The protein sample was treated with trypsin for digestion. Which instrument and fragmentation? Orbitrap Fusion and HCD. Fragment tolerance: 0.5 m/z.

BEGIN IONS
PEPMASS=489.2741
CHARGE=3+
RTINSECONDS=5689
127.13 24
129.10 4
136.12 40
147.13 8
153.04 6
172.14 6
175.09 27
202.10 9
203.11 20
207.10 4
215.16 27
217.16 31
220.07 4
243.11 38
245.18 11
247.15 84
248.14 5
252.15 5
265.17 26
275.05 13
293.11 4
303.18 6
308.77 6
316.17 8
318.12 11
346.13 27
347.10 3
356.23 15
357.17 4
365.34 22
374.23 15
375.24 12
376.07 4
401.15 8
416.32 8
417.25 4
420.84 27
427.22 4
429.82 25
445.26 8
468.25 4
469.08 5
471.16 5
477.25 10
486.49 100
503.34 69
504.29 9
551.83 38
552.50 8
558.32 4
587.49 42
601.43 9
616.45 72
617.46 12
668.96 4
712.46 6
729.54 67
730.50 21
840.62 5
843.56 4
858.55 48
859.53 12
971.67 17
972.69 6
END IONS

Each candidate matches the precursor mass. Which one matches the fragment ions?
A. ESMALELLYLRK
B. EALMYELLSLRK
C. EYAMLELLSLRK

Which one? C, EYAMLELLSLRK.

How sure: almost certain, 99%
Assignments: 147.13 is y1, 303.18 is y2, 416.32 is y3, 503.34 is y4, 252.15 is y4^2+, 616.45 is y5, 308.77 is y5^2+, 729.54 is y6, 365.34 is y6^2+, 858.55 is y7, 429.82 is y7^2+, 971.67 is y8, 486.49 is y8^2+, 551.83 is y9^2+, 587.49 is y10^2+, 668.96 is y11^2+, 293.11 is b2, 129.10 is y1-18, 712.46 is y6-17, 840.62 is y7-18, 420.84 is y7-18^2+, 275.05 is b2-18, 346.13 is b3-18, 477.25 is b4-18, 265.17 is a2, 136.12 is Y immonium, 504.29 is y4 isotope, 617.46 is y5 isotope, 730.50 is y6 isotope, 859.53 is y7 isotope, 972.69 is y8 isotope